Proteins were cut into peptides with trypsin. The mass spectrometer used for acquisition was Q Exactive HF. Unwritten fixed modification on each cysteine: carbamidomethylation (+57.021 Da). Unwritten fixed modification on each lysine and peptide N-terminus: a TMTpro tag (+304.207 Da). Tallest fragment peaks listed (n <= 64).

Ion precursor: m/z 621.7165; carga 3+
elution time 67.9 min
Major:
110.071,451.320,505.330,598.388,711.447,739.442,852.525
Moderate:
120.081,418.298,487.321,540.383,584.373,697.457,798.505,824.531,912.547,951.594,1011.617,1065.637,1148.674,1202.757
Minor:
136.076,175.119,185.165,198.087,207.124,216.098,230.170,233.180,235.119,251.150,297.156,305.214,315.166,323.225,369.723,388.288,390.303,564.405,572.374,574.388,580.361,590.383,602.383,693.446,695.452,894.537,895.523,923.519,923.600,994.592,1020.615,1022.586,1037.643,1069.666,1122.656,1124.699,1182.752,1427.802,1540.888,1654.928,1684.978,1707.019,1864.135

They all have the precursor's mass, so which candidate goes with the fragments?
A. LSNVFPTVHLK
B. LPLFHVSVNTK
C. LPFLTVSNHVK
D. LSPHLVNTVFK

Answer: D

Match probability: 0.99
Ion assignments: 451.320 = y(1), 598.388 = y(2), 697.457 = y(3), 798.505 = y(4), 912.547 = y(5), 1011.617 = y(6), 1124.699 = y(7), 418.298 = b(1), 505.330 = b(2), 602.383 = b(3), 739.442 = b(4), 852.525 = b(5), 951.594 = b(6), 1065.637 = b(7), 894.537 = y(5)-H2O, 895.523 = y(5)-NH3, 994.592 = y(6)-NH3, 487.321 = b(2)-H2O, 584.373 = b(3)-H2O, 1148.674 = b(8)-H2O, 390.303 = a(1), 574.388 = a(3), 711.447 = a(4), 824.531 = a(5), 923.600 = a(6), 1037.643 = a(7), 198.087 = int(NT-H2O), 207.124 = int(PH-CO), 216.098 = int(NT), 235.119 = int(PH), 251.150 = int(HL), 297.156 = int(VNT-H2O), 315.166 = int(VNT), 110.071 = immonium H, 120.081 = immonium F, 305.214 = whole tag